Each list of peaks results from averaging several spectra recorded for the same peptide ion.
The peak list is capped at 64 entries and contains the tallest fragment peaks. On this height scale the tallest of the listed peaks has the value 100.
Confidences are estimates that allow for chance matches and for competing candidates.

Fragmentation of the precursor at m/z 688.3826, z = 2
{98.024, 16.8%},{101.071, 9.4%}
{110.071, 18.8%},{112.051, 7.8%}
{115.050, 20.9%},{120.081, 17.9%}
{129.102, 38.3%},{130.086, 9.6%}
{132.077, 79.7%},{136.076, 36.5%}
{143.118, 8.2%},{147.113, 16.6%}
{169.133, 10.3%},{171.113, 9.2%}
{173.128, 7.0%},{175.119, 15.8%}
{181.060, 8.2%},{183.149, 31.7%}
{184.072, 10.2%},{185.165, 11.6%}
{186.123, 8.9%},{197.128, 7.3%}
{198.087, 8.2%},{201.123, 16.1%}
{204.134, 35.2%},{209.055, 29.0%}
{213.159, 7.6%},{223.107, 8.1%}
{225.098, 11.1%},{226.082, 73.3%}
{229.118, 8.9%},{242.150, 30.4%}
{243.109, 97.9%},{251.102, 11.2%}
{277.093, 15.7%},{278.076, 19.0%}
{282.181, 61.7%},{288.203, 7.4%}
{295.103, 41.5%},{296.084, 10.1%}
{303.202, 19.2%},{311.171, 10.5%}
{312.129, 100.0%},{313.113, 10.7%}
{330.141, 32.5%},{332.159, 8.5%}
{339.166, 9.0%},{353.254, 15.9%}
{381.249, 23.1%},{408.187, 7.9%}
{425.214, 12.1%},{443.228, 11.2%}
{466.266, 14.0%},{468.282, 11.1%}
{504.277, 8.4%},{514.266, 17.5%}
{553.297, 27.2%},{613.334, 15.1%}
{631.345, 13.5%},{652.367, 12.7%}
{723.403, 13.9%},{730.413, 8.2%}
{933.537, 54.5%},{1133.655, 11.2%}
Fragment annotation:
| m/z | ion |
|---|---|
| 101.071 | immonium Q |
| 129.102 | y1-H2O |
| 130.086 | y1-NH3 |
| 136.076 | immonium Y |
| 143.118 | internal AV-CO |
| 147.113 | y1 |
| 171.113 | internal AV |
| 173.128 | internal SL-CO |
| 186.123 | y2-H2O |
| 201.123 | internal SL |
| 204.134 | y2 |
| 223.107 | internal SY-CO |
| 225.098 | b2-H2O |
| 226.082 | b2-NH3 |
| 243.109 | b2 |
| 251.102 | internal SY |
| 282.181 | internal PLA |
| 303.202 | y3 |
| 312.129 | b3-H2O |
| 313.113 | b3-NH3 |
| 330.141 | b3 |
| 381.249 | internal PLAV |
| 425.214 | b4-H2O |
| 443.228 | b4 |
| 466.266 | y4 |
| 468.282 | internal PLAVS |
| 553.297 | y5 |
| 631.345 | internal PLAVSY |
| 652.367 | y6 |
| 723.403 | y7 |
| 933.537 | y9 |
| 1133.655 | y11 |
Plausible peptides:
  NQSLPLAVSYVGK (99%)
Modifications: none
Molecular formula: C62H102N16O19
Monoisotopic mass: 1374.7507 Da
Intensity explained: 61%
Residues the ladder does not order: N1-Q2, P5-L6

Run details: The sample was obtained from Escherichia coli. Fragmented using HCD.